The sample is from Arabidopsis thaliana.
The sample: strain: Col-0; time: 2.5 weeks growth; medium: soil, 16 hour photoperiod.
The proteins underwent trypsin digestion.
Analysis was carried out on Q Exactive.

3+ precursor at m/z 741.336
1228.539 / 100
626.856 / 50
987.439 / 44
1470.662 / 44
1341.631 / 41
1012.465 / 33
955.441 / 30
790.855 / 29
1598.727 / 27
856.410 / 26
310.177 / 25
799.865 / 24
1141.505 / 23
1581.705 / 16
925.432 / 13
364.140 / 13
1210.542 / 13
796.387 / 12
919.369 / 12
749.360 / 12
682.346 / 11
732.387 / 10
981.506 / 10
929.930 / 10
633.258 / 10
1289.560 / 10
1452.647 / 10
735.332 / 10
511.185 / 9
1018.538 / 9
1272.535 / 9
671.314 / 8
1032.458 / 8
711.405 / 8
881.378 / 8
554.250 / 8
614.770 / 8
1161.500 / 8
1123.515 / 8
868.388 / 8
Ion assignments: 310.177 y(2) +YK, 554.250 y(4) +ED, 682.346 y(5) +K, 796.387 y(6) +N, 925.432 y(7) +E, 1012.465 y(8) +S, 1141.505 y(9) +E, 1228.539 y(10) +S, 614.770 y(10)(2+), 1341.631 y(11) +I, 671.314 y(11)(2+), 1470.662 y(12) +E, 1598.727 y(13) +Q, 799.865 y(13)(2+), 856.410 y(14)(2+) +I, 929.930 y(15)(2+) +M[Oxidation], 987.439 y(16)(2+) +D, 511.185 b(4), 881.378 b(7) +IQE, 1210.542 b(10) +ISE, 1452.647 y(12)-18, 1581.705 y(13)-17, 790.855 y(13)-18(2+), 955.441 y(16)-64(2+), 735.332 precursor-18(3+)
Peptide matches:
#1 TFDM[Oxidation]IQEISESENKEDYK (prob. 0.99)
PTMs: oxidation on M4 | Molecular formula: C94H144N22O38S | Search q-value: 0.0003 | Order not fixed by the main ion series: T1-F2, E15-D16, Y17-K18